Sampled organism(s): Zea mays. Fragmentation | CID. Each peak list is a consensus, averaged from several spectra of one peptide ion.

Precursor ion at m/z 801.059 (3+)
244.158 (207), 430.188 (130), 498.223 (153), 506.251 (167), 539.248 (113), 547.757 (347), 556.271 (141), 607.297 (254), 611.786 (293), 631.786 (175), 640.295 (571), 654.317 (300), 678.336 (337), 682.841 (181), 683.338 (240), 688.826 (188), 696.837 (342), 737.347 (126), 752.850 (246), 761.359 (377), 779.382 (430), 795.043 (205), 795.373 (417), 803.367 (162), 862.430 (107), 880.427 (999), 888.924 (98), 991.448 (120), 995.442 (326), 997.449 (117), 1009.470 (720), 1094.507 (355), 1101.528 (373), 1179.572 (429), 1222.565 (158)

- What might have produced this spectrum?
  AQTELGHGSNVQGLETTATFDPK
Certainty: 0.99

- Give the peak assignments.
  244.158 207 ?
430.188 130 b4
498.223 153 b10²⁺
506.251 167 y4
539.248 113 b11-NH3²⁺
547.757 347 b11²⁺
556.271 141 ?
607.297 254 y5
611.786 293 b12²⁺
631.786 175 b13-NH3²⁺
640.295 571 b13²⁺
654.317 300 y12²⁺
678.336 337 y6
682.841 181 ?
683.338 240 ?
688.826 188 ?
696.837 342 b14²⁺
737.347 126 b7
752.850 246 b15-NH3²⁺
761.359 377 b15²⁺
779.382 430 y7
795.043 205 precursor-H2O³⁺
795.373 417 precursor-NH3³⁺
803.367 162 b16-NH3²⁺
862.430 107 ?
880.427 999 y8
888.924 98 b18-H2O²⁺
991.448 120 ?
995.442 326 b10
997.449 117 ?
1009.470 720 y9
1094.507 355 b11
1101.528 373 y21²⁺
1179.572 429 y11
1222.565 158 b12

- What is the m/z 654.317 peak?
  m/z 654.317 is due to y12²⁺, that is, the last 12 residues (QGLETTATFDPK), charge 2+.

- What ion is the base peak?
  mz=880.427; ion=y8; description=the last 8 residues (TTATFDPK), charge 1+

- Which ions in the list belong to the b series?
  b4, b7, b10, b11, b12, b13, b14 and b15.

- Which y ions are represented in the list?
  y4, y5, y6, y7, y8, y9, y11, y12 and y21.